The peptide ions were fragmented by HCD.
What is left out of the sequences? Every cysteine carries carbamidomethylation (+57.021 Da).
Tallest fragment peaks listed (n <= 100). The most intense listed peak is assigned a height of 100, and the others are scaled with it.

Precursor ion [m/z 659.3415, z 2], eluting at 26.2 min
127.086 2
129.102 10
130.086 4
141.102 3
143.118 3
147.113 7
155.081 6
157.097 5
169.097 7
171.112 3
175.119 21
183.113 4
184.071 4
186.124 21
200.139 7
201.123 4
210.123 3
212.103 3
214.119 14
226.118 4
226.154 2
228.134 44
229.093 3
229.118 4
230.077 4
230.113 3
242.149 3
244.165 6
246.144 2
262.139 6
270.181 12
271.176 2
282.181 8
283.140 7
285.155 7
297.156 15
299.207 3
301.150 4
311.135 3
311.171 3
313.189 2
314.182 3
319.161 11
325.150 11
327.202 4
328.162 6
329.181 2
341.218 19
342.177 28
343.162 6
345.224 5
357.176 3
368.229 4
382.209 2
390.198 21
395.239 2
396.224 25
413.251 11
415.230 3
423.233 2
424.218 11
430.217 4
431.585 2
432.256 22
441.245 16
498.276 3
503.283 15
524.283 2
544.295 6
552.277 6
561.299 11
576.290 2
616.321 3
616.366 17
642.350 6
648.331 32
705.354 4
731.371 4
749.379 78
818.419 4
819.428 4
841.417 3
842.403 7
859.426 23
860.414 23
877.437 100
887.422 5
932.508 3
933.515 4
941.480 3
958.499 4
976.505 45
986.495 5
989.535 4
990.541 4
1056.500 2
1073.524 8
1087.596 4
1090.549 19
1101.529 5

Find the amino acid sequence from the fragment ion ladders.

Precursor (2+) at m/z 659.3415: neutral mass 1316.668 Da.

Take water plus a proton (19.018) as the start and read the y series from the C-terminus:
y1 175.119: +156.101 = R
y3 345.224: +170.105 = a gap (could be A + V, or G + L/I, in either order)
y4 432.256: +87.032 = S
y5 561.299: +129.043 = E
y6 648.331: +87.032 = S
y7 749.379: +101.048 = T
y8 877.437: +128.058 = Q
y9 976.505: +99.068 = V
y10 1090.549: +114.044 = N
Difference between MH+ and the last y ion: 227.13 = a gap (could be A + R, or L/I + N, or Q + V, in either order)

b ions, from the N-terminus, starting at a proton (1.007):
b? 228.134: +227.127 = a gap (could be A + R, or L/I + N, or Q + V, in either order)
b? 342.177: +114.043 = N
b? 441.245: +99.068 = V

That gives [gap 227.127]NVQTSES[gap 170.105]R; these steps do not settle the rest.

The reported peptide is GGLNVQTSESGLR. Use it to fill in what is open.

227.127 = GGL (calculated 227.127)
170.105 = GL (calculated 170.106)
Whole peptide: calculated 1316.668 Da, measured 1316.668.

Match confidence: 0.99
Ion assignments: 175.119 (y1+); 345.224 (y3+); 432.256 (y4+); 561.299 (y5+); 648.331 (y6+); 749.379 (y7+); 877.437 (y8+); 976.505 (y9+); 1090.549 (y10+); 228.134 (b3+); 342.177 (b4+); 441.245 (b5+); 271.176 (y2-NH3+); 415.230 (y4-NH3+); 731.371 (y7-H2O+); 859.426 (y8-H2O+); 860.414 (y8-NH3+); 430.217 (y8-H2O++); 958.499 (y9-H2O+); 1073.524 (y10-NH3+); 210.123 (b3-H2O+); 325.150 (b4-NH3+); 423.233 (b5-H2O+); 424.218 (b5-NH3+); 552.277 (b6-NH3+); 200.139 (a3+); 314.182 (a4+); 413.251 (a5+); 143.118 (internal-GL-CO); 171.112 (internal-GL); 186.124 (internal-NV-CO); 212.103 (internal-QT-H2O); 214.119 (internal-NV); 230.113 (internal-QT); 285.155 (internal-GLN); 311.171 (internal-VQT-H2O); 327.202 (internal-LNV); 329.181 (internal-VQT)